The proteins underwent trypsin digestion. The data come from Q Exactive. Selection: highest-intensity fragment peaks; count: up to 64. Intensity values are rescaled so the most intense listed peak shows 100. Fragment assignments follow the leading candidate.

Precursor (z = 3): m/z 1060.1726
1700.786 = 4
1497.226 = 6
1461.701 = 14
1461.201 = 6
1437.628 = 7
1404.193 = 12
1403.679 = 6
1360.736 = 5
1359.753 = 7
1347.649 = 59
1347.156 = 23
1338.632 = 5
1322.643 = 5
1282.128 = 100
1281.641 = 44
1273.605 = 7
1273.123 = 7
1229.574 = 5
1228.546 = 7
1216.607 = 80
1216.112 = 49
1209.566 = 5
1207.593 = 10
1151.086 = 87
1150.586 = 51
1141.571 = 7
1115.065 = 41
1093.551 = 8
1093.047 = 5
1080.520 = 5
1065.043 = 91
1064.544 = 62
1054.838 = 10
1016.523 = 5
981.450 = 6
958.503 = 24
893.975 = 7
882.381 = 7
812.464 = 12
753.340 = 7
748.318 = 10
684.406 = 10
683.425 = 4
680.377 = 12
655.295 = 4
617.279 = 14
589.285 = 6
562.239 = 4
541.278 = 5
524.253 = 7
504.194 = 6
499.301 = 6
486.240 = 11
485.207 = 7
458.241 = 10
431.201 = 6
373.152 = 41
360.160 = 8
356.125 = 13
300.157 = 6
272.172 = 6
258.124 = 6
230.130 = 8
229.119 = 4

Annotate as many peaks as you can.
1065.043 = y18^2 iso1, 1151.086 = y20^2 iso1, 1216.607 = y21^2 iso1, 1064.544 = y18^2, 1347.649 = y23^2 iso1, 1150.586 = y20^2, 1216.112 = y21^2, 1281.641 = y22^2, 1115.065 = y19^2, 373.152 = b3, 958.503 = y16^2, 1347.156 = y23^2, 1461.701 = y25^2 iso1, 617.279 = b5, 812.464 = y7, 680.377 = y11^2, 486.240 = b4, 458.241 = a4, 1207.593 = y21-NH3^2, 748.318 = b6, 360.160 = int(DLM), 230.130 = a2, 893.975 = y15^2, 1273.123 = y22-NH3^2, 1437.628 = b25-NH3^2, 1141.571 = y20-H2O^2, 1359.753 = y11, 1461.201 = y25^2, 258.124 = b2, 499.301 = y4, 589.285 = a5, 1403.679 = y24^2, 300.157 = int(ADL), 431.201 = int(ADLM), 1338.632 = y23-NH3^2, 683.425 = y6, 229.119 = int(DL)

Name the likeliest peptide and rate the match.
WADLMMMATPDELQADIYRDEIAPNIR
P(correct): 0.99

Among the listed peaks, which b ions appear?
b2, b3, b4, b5 and b6.